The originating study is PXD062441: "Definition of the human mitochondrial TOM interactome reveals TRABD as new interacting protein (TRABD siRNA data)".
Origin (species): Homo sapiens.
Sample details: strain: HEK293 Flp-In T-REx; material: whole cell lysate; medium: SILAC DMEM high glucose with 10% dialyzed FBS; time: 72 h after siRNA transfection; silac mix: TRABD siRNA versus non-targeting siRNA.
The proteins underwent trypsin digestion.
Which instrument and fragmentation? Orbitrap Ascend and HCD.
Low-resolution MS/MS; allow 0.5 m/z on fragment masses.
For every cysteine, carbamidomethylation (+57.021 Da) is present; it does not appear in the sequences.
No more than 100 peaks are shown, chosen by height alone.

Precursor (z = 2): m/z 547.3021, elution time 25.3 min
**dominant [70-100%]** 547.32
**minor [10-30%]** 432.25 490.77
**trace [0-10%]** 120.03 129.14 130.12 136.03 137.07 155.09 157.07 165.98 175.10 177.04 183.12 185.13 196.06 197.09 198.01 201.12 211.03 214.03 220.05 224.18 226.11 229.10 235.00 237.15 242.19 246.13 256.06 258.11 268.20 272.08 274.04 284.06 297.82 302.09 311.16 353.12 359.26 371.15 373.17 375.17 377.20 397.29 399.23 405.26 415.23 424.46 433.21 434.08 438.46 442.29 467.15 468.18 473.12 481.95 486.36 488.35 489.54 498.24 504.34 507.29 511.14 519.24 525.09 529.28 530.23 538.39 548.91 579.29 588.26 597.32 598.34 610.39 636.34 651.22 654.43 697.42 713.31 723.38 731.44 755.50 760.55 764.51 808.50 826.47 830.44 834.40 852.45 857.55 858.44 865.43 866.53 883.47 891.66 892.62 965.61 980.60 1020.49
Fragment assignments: 155.09 is y1 +K[+8.0142], 268.20 is y2 +L, 397.29 is y3 +E, 654.43 is y5 +EQ, 755.50 is y6 +T, 883.47 is y7 +Q, 980.60 is y8 +P, 490.77 is y8++, 697.42 is b6, 826.47 is b7 +E, 507.29 is y4-H2O, 636.34 is y5-H2O, 866.53 is y7-NH3, 481.95 is y8-H2O++, 808.50 is b7-H2O, 183.12 is a2, 311.16 is a3, 538.39 is parent-H2O++
Assignment: LPQTEQELK[+8.0142]
Estimated confidence: very strong
PTMs: a heavy SILAC label on K9
Calculated mass: 1092.5906 Da
Precursor error: -0.9 ppm
Bonds covered: 7 of 8
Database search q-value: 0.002
Species: Homo sapiens
Observed mass: 1092.590 Da
Order not fixed by the main ion series: E5-Q6